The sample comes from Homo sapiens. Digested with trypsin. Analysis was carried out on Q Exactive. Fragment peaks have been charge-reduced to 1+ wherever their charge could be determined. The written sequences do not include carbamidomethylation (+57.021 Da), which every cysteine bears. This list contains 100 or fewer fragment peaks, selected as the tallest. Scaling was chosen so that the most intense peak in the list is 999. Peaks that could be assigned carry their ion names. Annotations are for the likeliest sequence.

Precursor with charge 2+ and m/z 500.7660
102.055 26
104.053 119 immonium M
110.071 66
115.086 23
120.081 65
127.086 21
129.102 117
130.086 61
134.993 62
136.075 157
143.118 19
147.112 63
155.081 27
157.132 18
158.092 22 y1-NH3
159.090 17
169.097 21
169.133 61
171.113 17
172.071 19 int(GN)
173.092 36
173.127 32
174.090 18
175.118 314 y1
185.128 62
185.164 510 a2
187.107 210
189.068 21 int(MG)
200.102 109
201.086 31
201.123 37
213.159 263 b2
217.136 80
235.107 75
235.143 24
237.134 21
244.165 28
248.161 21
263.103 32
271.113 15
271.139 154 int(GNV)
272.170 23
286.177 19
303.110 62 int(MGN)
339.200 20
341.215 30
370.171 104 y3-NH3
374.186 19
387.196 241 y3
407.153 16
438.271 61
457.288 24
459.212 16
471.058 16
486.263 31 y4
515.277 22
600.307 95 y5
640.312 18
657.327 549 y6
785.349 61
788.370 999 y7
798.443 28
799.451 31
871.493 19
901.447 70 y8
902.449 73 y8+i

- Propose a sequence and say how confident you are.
  VLMGNVPDR
Estimated confidence: 99%

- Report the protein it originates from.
  Protein FAM98C (FAM98C, Q17RN3), residues 307 to 315.

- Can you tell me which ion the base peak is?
  The peak at m/z 788.370 is assigned to y7, which represents the last 7 residues (MGNVPDR), charge 1+.